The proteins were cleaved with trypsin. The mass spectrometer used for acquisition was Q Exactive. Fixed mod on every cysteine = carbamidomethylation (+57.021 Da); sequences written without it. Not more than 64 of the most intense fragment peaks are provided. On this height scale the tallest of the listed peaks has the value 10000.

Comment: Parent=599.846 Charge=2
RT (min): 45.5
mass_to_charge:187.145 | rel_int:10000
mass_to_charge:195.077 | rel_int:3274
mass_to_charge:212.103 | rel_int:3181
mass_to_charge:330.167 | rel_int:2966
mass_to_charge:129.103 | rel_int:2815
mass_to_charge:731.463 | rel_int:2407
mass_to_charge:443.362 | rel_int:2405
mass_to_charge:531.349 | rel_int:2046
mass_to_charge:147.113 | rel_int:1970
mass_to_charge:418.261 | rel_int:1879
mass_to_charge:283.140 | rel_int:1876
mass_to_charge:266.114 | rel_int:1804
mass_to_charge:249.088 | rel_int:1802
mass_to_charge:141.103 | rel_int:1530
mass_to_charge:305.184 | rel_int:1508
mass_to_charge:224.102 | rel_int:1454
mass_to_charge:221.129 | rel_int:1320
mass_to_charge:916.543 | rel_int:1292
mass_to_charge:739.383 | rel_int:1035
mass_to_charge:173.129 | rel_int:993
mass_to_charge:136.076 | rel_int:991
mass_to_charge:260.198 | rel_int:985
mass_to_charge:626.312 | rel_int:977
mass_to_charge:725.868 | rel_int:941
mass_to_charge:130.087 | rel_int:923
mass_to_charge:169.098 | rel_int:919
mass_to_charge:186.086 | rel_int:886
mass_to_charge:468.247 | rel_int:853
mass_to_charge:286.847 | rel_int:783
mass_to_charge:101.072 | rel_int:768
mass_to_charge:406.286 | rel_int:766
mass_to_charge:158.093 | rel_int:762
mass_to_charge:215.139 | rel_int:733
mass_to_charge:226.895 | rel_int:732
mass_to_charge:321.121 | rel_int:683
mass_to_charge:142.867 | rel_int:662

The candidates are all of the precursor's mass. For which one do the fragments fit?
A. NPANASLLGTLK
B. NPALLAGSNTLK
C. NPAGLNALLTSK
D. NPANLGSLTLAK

A fits best.

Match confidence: 0.99
Ions assigned:
y1-H2O+: 129.103
y1-NH3+: 130.087
y1+: 147.113
b2-NH3+: 195.077
b2+: 212.103
y2+: 260.198
b3-NH3+: 266.114
b3+: 283.140
y4+: 418.261
y5+: 531.349
y7+: 731.463
y9+: 916.543
Apparently also in the isolation window: TLDMIGTYSAK [z=2] - b2+ 215.139, y3+ 305.184, b3+ 330.167, y4+ 468.247, y6+ 626.312